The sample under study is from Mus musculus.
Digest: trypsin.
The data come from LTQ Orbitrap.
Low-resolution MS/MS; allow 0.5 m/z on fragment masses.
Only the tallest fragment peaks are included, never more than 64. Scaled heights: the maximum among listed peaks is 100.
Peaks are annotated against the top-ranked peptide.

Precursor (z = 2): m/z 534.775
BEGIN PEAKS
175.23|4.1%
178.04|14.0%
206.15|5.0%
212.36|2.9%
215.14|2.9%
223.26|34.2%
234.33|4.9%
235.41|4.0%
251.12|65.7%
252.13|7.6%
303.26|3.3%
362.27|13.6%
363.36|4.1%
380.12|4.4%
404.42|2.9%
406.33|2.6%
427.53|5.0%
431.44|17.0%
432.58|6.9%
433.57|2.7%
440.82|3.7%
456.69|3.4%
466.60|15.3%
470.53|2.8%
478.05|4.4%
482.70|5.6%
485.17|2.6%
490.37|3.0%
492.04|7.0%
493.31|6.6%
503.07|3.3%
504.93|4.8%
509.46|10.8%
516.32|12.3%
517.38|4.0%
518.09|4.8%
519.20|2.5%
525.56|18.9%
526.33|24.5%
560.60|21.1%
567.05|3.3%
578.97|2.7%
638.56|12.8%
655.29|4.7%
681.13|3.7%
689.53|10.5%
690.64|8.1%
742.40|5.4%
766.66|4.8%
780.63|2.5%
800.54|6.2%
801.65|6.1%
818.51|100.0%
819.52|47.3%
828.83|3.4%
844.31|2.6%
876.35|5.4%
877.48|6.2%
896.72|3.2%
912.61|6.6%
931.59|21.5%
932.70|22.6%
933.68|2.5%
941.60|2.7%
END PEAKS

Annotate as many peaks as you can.
y1 +R (175.23), y2 +Q (303.26), y3 +K (431.44), y4 +E (560.60), y5 +E (689.53), y6 +E (818.51), y7 +L (931.59), y7++ (466.60), b2 +HL (251.12), b4 +EE (509.46), b5 +E (638.56), b6 +K (766.66), y6-H2O (800.54), b3-H2O (362.27), b7-NH3 (877.48), a2 (223.26), b3-H2O 13C (363.36), y3 13C (432.58), y6 13C (819.52)

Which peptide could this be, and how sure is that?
{"HLEEEKQR": "99%"}

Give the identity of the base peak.
The annotation at m/z 818.51 is y6, which stands for the last 6 residues (EEEKQR), charge 1+.